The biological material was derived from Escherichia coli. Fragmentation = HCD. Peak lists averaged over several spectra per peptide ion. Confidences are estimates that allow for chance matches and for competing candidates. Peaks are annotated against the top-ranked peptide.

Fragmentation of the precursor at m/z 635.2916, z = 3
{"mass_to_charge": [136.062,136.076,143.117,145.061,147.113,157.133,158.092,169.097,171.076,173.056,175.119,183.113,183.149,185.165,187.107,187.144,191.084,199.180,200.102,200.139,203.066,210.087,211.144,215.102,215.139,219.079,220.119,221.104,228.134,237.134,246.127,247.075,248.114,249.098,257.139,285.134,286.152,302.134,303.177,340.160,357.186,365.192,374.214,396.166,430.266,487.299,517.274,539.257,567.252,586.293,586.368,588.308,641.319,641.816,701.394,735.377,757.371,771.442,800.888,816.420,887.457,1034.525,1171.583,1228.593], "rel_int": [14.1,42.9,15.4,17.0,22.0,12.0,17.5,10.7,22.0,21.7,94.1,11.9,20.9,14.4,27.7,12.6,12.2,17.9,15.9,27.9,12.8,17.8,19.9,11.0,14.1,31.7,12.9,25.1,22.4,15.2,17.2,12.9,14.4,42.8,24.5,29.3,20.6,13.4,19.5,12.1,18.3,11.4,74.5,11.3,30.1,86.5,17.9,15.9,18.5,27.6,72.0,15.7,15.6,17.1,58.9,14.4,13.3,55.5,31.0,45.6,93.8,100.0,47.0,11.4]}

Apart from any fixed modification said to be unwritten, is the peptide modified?
Negative.

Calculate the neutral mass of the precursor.
Neutral mass = 3 × (m/z − 1.00728) = 1902.853 Da.

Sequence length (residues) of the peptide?
Peptide length = 17 residues.

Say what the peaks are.
y1 (175.119), y2 (303.177), y3 (374.214), y4 (487.299), y5 (586.368), y6 (701.394), y7 (816.420), y8 (887.457), y9 (1034.525), y10 (1171.583), y10^2 (586.293), y13^2 (757.371), y14^2 (800.888), b2 (173.056), y1-NH3 (158.092), y2-NH3 (286.152), y3-NH3 (357.186), y11-H2O^2 (641.319), y11-NH3^2 (641.816), a2 (145.061), DV-CO internal (187.107), MS-CO internal (191.084), AQ internal (200.102), VQ-CO internal (200.139), SD internal (203.066), DV internal (215.102), MS internal (219.079), VQ internal (228.134), DM internal (247.075), HF-CO internal (257.139), HF internal (285.134), SDV internal (302.134), VQH internal (365.192)

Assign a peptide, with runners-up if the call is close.
GDMSDVQHFADDVIAQR
Chance of being right: 99%
Not ruled out: -